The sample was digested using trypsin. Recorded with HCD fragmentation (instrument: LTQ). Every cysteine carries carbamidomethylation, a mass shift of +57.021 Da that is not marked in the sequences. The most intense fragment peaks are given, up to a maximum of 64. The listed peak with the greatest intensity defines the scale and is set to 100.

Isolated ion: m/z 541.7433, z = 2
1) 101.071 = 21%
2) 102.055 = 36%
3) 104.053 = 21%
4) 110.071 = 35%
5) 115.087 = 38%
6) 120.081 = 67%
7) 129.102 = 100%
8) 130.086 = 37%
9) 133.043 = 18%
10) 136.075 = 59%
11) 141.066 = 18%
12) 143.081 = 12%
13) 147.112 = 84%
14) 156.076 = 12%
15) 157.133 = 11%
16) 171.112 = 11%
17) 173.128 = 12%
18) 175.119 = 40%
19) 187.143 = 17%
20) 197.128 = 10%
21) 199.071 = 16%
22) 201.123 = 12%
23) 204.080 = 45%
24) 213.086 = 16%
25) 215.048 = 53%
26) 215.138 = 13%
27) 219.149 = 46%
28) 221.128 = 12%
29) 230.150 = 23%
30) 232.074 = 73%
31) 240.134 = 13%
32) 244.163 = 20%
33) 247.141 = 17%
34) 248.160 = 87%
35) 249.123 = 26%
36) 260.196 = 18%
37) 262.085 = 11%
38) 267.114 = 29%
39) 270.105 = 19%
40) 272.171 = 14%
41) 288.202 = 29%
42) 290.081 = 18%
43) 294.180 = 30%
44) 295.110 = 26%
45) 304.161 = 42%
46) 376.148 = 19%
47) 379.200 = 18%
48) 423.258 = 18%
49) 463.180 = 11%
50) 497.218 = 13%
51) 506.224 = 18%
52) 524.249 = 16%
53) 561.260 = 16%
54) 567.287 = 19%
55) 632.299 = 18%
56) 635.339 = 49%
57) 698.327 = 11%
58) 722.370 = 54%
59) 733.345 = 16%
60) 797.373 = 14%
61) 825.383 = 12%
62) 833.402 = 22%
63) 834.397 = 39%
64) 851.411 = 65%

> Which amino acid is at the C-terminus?
That is lysine (K).

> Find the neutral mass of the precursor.
1081.472 Da = 2 × (m/z − 1.00728).

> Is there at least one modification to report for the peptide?
No, there is none to report.

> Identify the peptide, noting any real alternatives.
1. ACESPDYIK (firm, 99%)

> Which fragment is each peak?
147.112 y1, 260.196 y2, 423.258 y3, 635.339 y5, 722.370 y6, 851.411 y7, 506.224 y8(2+), 232.074 b2, 129.102 y1-H2O, 130.086 y1-NH3, 833.402 y7-H2O, 497.218 y8-H2O(2+), 204.080 a2, 376.148 internal PDY, 463.180 internal SPDY, 102.055 imm(E), 133.043 imm(C(cam)), 136.075 imm(Y)

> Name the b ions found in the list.
b2.

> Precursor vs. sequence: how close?
The error is -2.7 ppm, given a calculated m/z of 541.7448.

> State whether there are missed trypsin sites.
None.